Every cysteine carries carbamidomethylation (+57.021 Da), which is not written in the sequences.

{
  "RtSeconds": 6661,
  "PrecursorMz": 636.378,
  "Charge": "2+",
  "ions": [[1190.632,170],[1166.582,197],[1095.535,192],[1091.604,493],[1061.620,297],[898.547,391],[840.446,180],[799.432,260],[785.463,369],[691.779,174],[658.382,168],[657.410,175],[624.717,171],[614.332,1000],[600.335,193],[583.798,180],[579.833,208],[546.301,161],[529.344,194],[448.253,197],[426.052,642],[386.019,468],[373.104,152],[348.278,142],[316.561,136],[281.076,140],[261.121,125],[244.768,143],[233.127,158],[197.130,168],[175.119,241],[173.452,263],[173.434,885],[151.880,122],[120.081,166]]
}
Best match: IPYLQQIQLR
Confidence: very strong
Elemental formula: C59H98N16O15 | Theoretical neutral mass: 1270.7398 Da | Cleavages seen: 7 of 9 | Neutral mass: 1270.741 Da | Residues the ladder does not order: I7-L9
Fragment matches: 175.119 [y1], 529.344 [y4], 657.410 [y5], 785.463 [y6], 898.547 [y7], 1061.620 [y8], 579.833 [y9++]

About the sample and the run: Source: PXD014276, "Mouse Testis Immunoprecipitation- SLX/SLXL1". In terms of species, the sample is from Mus musculus. Sample details: material: testis lysate; treatment: SLX/SLXL1 antibody immunoprecipitation. enzyme=trypsin. Note that fragmentation was by HCD.